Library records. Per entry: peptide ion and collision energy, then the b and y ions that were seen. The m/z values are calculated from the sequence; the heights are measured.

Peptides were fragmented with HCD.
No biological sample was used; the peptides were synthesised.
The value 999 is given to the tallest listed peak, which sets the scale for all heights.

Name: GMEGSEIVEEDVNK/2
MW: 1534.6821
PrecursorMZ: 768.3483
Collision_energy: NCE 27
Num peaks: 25
147.1128 50 y1
189.0692 390 b2
261.1557 200 y2
318.1118 160 b3
360.2242 90 y3
375.1333 50 b4
462.1653 60 b5
475.2511 190 y4
591.2079 110 b6
604.2937 220 y5
674.3174 120 y12^2+
704.2920 140 b7
733.3363 659 y6
739.8376 20 y13^2+
803.3604 80 b8
832.4047 999 y7
932.4030 30 b9
945.4888 569 y8
1061.4456 20 b10
1074.5314 320 y9
1161.5634 210 y10
1176.4725 20 b11
1218.5848 549 y11
1275.5409 20 b12
1347.6274 210 y12

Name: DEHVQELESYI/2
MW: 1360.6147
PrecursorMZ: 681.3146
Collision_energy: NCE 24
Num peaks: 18
132.1019 445 y1
295.1652 855 y2
369.6563 12 b6^2+
382.1357 72 b3
382.1973 229 y3
426.1983 120 b7^2+
481.2041 144 b4
490.7196 289 b8^2+
511.2399 96 y4
534.2357 397 b9^2+
609.2627 169 b5
615.7673 84 b10^2+
624.3239 48 y5
738.3053 373 b6
851.3893 481 b7
980.4319 819 b8
1067.4640 999 b9
1230.5273 132 b10

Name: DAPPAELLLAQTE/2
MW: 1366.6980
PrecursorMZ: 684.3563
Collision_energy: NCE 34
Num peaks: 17
148.0604 440 y1
187.0713 100 b2
249.1081 999 y2
284.1241 100 b3
377.1667 120 y3
381.1768 30 b4
448.2038 60 y4
452.2140 20 b5
561.2878 40 y5
581.2566 90 b6
674.3719 30 y6
694.3406 120 b7
787.4560 20 y7
807.4247 130 b8
920.5088 80 b9
991.5459 30 b10
1181.6412 20 y11

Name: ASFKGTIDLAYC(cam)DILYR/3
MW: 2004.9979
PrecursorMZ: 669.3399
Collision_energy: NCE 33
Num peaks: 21
159.0764 50 b2
175.1190 240 y1
338.1823 280 y2
410.7136 100 b8^2+
420.2076 60 y6^2+
434.2398 70 b4
451.2664 280 y3
467.2556 20 b9^2+
501.7393 70 y7^2+
502.7742 20 b10^2+
564.3504 460 y4
592.3090 60 b6
679.3774 639 y5
705.3930 30 b7
820.4199 749 b8
839.4080 999 y6
933.5040 180 b9
1002.4713 709 y7
1004.5411 210 b10
1073.5084 210 y8
1167.6045 30 b11

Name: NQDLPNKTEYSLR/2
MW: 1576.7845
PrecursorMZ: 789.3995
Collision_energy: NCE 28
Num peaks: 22
175.1190 90 y1
243.1088 430 b2
288.2030 20 y2
358.1357 869 b3
375.2350 50 y3
471.2198 210 b4
538.2984 120 y4
554.2933 190 y9^2+
568.2725 10 b5
610.8353 290 y10^2+
667.3409 80 y5
668.3488 150 y11^2+
732.3781 90 y12^2+
768.3887 220 y6
896.4836 50 y7
911.4581 10 b8
1010.5266 60 y8
1040.5007 30 b9
1107.5793 999 y9
1203.5641 10 b10
1220.6633 100 y10
1335.6903 140 y11

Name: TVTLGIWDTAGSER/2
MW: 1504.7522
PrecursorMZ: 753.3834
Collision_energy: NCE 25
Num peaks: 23
175.1190 30 y1
201.1234 250 b2
302.1711 280 b3
304.1616 20 y2
391.1936 30 y3
415.2551 50 b4
448.2150 120 y4
461.2067 10 y8^2+
472.2766 140 b5
519.2521 60 y5
546.2595 20 y10^2+
585.3607 100 b6
602.8015 60 y11^2+
620.2998 150 y6
653.3253 230 y12^2+
735.3268 310 y7
771.4399 30 b7
886.4669 10 b8
921.4061 999 y8
1034.4901 200 y9
1091.5116 709 y10
1204.5957 150 y11
1305.6433 220 y12

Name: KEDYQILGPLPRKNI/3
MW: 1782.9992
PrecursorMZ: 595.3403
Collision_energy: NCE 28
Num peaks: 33
132.1019 10 y1
246.1448 30 y2
258.1448 20 b2
314.2005 80 y5^2+
332.6505 170 b5^2+
373.1718 50 b3
374.2398 10 y3
389.1925 120 b6^2+
419.2689 430 y7^2+
445.7346 90 b7^2+
447.7796 629 y8^2+
474.2453 80 b8^2+
504.3217 260 y9^2+
522.7717 20 b9^2+
536.2351 50 b4
560.8637 70 y10^2+
624.8929 40 y11^2+
627.3937 539 y5
664.2937 500 b5
706.4246 160 y12^2+
740.4777 50 y6
763.9381 340 y13^2+
769.9381 80 b13^2+
777.3777 729 b6
826.9596 40 b14^2+
828.4594 549 y14^2+
837.5305 519 y7
890.4618 160 b7
894.5519 999 y8
947.4833 250 b8
1007.6360 190 y9
1120.7201 20 y10
1157.6201 10 b10

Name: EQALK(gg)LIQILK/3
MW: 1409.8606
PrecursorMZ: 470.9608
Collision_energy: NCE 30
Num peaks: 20
147.1128 400 y1
251.1734 10 y4^2+
258.1085 170 b2
260.1969 420 y2
307.7154 70 y5^2+
329.1456 140 b3
342.6874 20 b5^2+
364.2574 20 y6^2+
373.2809 360 y3
442.2296 70 b4
485.3264 460 y7^2+
501.3395 879 y4
541.8684 130 y8^2+
577.3870 80 y9^2+
614.4236 999 y5
684.3675 50 b5
727.5076 739 y6
797.4516 40 b6
910.5356 10 b7
969.6455 70 y7

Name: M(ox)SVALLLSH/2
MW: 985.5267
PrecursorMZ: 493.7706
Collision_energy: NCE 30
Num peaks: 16
156.0768 519 y1
235.0747 619 b2
243.1088 679 y2
291.6841 20 y5^2+
327.2027 20 y6^2+
334.1431 589 b3
356.1928 440 y3
405.1802 130 b4
469.2769 500 y4
518.2643 30 b5
582.3610 480 y5
631.3484 20 b6
653.3981 999 y6
752.4665 300 y7
831.4645 40 b8
839.4985 170 y8

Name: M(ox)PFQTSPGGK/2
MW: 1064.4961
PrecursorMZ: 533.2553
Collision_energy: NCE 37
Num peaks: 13
147.1128 90 y1
204.1343 160 y2
245.0954 100 b2
261.1557 130 y3
358.2085 999 y4
392.1638 70 b3
445.2405 250 y5
459.7376 140 y9^2+
520.2224 10 b4
546.2882 350 y6
674.3468 220 y7
821.4152 240 y8
918.4680 120 y9

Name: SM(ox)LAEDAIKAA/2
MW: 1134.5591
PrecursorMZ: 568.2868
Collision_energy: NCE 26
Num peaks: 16
161.0921 200 y2
235.0747 909 b2
289.1870 460 y3
348.1588 480 b3
402.2711 90 y4
419.1959 150 b4
473.3082 70 y5
488.2444 90 b9^2+
523.7630 190 b10^2+
524.7708 60 y10^2+
588.3351 170 y6
717.3777 310 y7
734.3026 140 b7
788.4149 619 y8
847.3866 210 b8
901.4989 999 y9